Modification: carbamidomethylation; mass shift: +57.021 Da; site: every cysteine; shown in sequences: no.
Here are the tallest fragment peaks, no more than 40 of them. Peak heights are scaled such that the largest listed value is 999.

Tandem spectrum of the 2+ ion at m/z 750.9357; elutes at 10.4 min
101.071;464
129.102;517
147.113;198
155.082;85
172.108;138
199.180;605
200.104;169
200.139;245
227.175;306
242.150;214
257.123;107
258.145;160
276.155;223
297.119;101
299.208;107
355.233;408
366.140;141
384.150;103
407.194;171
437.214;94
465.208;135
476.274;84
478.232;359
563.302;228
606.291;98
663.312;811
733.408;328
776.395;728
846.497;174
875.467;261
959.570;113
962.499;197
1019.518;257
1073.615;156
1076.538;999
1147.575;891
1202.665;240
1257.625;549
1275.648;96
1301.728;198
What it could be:
- AKVENLLGISSLEK	almost certain
Mods: none | Chemical formula: C66H117N17O22 | Monoisotopic mass: 1499.8559 Da | Matched intensity: 26% | Bonds covered: 10 of 13 | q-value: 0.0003 | Neutral mass: 1499.857 Da
Annotation: y1-H2O (129.102) | y1 (147.113) | b2 (200.139) | y2-H2O (258.145) | y2 (276.155) | b3 (299.208) | y4 (476.274) | y5 (563.302) | y7 (733.408) | y8 (846.497) | y9 (959.570) | y10 (1073.615) | y11 (1202.665) | y12 (1301.728)

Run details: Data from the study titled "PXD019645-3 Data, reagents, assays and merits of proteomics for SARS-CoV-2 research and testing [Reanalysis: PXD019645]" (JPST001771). Recorded for this sample: material: cells. Proteins were cut into peptides with trypsin. The mass spectrometer used for acquisition was Orbitrap Fusion Lumos.